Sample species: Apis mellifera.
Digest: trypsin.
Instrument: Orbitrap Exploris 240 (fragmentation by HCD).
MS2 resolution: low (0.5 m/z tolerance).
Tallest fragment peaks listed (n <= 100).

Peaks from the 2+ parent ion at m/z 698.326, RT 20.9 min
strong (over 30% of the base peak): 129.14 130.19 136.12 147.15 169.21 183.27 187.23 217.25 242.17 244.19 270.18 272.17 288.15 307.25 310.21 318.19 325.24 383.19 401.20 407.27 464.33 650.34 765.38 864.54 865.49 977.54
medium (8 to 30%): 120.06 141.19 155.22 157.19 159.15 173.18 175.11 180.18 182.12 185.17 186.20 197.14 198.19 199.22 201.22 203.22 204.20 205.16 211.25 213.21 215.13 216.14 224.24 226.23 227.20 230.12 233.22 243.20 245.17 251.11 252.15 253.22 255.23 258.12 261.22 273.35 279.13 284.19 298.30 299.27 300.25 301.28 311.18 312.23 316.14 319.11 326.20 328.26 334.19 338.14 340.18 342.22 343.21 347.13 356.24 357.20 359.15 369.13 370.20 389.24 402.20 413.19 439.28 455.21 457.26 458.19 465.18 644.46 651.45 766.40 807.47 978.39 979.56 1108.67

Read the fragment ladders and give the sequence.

Precursor (2+) at m/z 698.326: neutral mass 1394.637 Da.

Here is the y series, read from the C-terminus and starting from water plus a proton (19.018):
y1 147.15: +128.13 = K/Q
y2 310.21: +163.06 = Y
y3 407.27: +97.06 = P
y4 464.33: +57.06 = G
y? 650.34: +186.01 = possibly W, or A + D, or E + G, or S + V
y? 765.38: +115.04 = D
y? 864.54: +99.16 = V
y? 977.54: +113.00 = L/I
y? 1108.67: +131.13 = M
Interval from the last y ion to the full peptide (MH+): 286.97 = possibly M + R, or T + W

b series from the N-terminal end, starting value H+ (1.007):
b? 187.23: +186.22 = possibly W, or A + D, or E + G, or S + V
b? 288.15: +100.92 = T

Together the steps give [gap 186.22]TMLVD[gap 186.01]GPY(K/Q), with each open stretch written as its mass. L is written for L/I.

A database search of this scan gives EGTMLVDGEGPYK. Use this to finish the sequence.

EG weighs 186.064, for the gap of 186.22.
GE weighs 186.064, for the gap of 186.01.
The whole peptide comes to 1394.639 Da, against 1394.637 measured.

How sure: confident, 99%
Peak identities:
129.14 → y1-H2O
136.12 → immonium Y
147.15 → y1
159.15 → a2
187.23 → b2
270.18 → b3-H2O
288.15 → b3
310.21 → y2
383.19 → y7++
389.24 → y3-H2O
401.20 → b4-H2O
407.27 → y3
464.33 → y4
465.18 → y4 13C
650.34 → y6
651.45 → y6 13C
765.38 → y7
766.40 → y7 13C
864.54 → y8
865.49 → y8 13C
977.54 → y9
978.39 → y9 13C
1108.67 → y10